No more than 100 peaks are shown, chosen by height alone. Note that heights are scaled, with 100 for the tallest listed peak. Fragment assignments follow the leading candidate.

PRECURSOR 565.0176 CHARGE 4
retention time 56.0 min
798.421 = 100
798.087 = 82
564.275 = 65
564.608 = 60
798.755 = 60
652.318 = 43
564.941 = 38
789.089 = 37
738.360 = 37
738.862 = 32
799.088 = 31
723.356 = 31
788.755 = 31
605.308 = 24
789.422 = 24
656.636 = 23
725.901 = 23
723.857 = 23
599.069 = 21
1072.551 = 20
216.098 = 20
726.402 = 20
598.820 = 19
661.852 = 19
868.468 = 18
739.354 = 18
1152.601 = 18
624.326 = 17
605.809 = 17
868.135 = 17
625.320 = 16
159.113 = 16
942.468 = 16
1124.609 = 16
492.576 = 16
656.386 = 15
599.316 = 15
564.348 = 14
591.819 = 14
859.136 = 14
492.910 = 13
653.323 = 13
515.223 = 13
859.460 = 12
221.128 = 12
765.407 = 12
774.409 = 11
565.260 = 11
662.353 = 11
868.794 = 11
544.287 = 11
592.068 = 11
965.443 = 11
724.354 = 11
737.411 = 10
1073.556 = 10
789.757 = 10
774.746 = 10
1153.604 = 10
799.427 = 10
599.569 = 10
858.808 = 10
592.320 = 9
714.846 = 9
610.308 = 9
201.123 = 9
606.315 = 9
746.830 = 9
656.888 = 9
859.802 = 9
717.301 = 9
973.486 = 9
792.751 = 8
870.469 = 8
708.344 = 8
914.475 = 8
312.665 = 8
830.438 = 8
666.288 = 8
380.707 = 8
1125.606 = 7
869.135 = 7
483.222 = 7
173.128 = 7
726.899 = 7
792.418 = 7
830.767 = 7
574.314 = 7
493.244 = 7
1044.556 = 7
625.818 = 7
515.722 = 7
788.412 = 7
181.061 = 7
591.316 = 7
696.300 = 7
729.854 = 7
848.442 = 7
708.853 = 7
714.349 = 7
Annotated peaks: [(483.22, "y9-CH4SO(2+)"), (515.22, "y9(2+)"), (515.72, "y9(2+) isotope"), (624.33, "a6"), (652.32, "b6"), (653.32, "b6 isotope"), (666.29, "y6"), (696.30, "y12(2+)"), (737.41, "a7"), (746.83, "y13(2+)"), (765.41, "b7"), (848.44, "b8-H2O"), (965.44, "y9-CH4SO")]
Call: SRGFGFITFTNPEHASDAM(+15.99)R (0.90)
Modifications: oxidation on M19; Chemical formula: C98H145N29O31S; Mass error: +1.4 ppm; Explained intensity: 10%; Bonds covered: 5 of 19; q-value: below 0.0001; Protein match: RNA-binding protein 3 (Rbm3, O89086); Protein positions: 46-65; Observed mass: 2256.041 Da; Order taken from the database: S1-F6, F9-N11, P12-H14, A15-R20
Apparently also in the isolation window: SVSRNPFANVHLKPTVTNDRSAPLLS, 5+, precursor 564.91. Ions: b5 544.29, b9 973.49, b10 1072.55, y10 1073.56

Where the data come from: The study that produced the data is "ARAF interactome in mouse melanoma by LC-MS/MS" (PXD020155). This sample is of Mus musculus origin. Peptides were produced with trypsin as the protease. Fragmentation: HCD; instrument: Q Exactive HF-X.